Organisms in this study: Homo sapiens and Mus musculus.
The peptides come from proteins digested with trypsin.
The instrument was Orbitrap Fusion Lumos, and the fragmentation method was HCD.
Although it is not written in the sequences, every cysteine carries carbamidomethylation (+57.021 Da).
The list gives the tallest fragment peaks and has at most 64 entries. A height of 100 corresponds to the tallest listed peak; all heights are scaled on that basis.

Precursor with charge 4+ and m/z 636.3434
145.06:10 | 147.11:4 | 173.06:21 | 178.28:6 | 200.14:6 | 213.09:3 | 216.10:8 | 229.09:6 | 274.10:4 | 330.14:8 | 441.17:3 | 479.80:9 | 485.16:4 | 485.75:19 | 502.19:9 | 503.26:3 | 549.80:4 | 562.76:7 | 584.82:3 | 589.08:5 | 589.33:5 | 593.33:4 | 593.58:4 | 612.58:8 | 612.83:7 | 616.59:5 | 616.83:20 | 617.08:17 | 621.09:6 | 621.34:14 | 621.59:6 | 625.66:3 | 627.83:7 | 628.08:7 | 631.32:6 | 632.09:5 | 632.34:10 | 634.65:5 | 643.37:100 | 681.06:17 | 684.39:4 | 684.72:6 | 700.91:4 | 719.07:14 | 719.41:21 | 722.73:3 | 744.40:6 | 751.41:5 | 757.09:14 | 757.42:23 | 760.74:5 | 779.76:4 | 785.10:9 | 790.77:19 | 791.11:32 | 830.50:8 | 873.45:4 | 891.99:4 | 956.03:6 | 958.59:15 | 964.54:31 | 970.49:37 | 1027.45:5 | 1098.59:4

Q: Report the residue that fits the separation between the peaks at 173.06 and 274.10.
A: The gap equals 101.04 and corresponds to threonine (T), which has a residue mass of 101.05.

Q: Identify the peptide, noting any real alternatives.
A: [Carbamyl]-ETNNIPNHRVLIKPEIQNNQK
Chance of being right: 0.85

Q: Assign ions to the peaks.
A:
- 145.06: a1
- 147.11: y1
- 173.06: b1
- 216.10: int(TN)
- 229.09: int(NN)
- 274.10: b2
- 330.14: int(TNN)
- 485.16: b4-NH3
- 485.75: y8²⁺
- 502.19: b4
- 503.26: y4
- 549.80: y9²⁺
- 593.33: y20⁴⁺
- 593.58: y20⁴⁺+i
- 631.32: y5
- 632.09: precursor-NH3⁴⁺
- 632.34: precursor-NH3⁴⁺+i
- 643.37: y16³⁺
- 681.06: y17³⁺
- 719.07: y18³⁺
- 719.41: y18³⁺+i
- 744.40: y6
- 757.09: y19³⁺
- 757.42: y19³⁺+i
- 790.77: y20³⁺
- 791.11: y20³⁺+i
- 873.45: y7
- 956.03: y16-NH3²⁺
- 964.54: y16²⁺
- 970.49: y8
- 1098.59: y9